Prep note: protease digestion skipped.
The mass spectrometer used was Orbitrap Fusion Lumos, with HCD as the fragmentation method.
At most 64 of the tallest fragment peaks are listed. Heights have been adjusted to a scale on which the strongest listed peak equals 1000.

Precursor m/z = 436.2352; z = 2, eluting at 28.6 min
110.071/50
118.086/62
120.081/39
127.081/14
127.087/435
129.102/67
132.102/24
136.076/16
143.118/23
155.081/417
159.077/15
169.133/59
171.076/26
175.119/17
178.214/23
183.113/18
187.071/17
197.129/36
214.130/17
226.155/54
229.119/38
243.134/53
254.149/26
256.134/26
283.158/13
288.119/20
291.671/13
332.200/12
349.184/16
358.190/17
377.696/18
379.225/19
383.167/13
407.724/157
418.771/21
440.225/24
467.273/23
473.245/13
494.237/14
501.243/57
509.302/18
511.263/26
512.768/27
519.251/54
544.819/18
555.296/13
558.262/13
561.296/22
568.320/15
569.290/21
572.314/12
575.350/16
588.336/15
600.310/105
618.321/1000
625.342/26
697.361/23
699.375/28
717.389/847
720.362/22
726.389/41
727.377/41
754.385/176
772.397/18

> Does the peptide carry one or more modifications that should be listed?
The answer is no.

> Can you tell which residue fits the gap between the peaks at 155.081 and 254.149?
That is a gap of 99.068, so it matches valine (V) (residue mass 99.068).

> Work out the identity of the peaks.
{"118.086": "y(1)", "561.296": "y(5)", "618.321": "y(6)", "717.389": "y(7)", "407.724": "y(8)²⁺", "155.081": "b(2)", "254.149": "b(3)", "467.273": "b(5)", "568.320": "b(6)", "625.342": "b(7)", "754.385": "b(8)", "377.696": "b(8)²⁺", "229.119": "y(2)-H2O", "600.310": "y(6)-H2O", "699.375": "y(7)-H2O", "127.087": "a(2)", "226.155": "a(3)", "726.389": "a(8)", "159.077": "int(TG)", "169.133": "int(PV-CO)", "187.071": "int(GE)", "197.129": "int(PV)", "214.130": "int(GR)", "288.119": "int(TGE)"}

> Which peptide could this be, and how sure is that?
{"GPVGRTGEV": "99%"}

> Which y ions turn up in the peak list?
y1, y5, y6, y7 and y8.

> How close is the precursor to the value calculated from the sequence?
Against the calculated m/z of 436.2352, the error is -0.1 ppm.

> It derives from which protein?
Collagen alpha-2(I) chain (COL1A2, P08123), residues 826 to 834.

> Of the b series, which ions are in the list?
b2, b3, b5, b6, b7 and b8.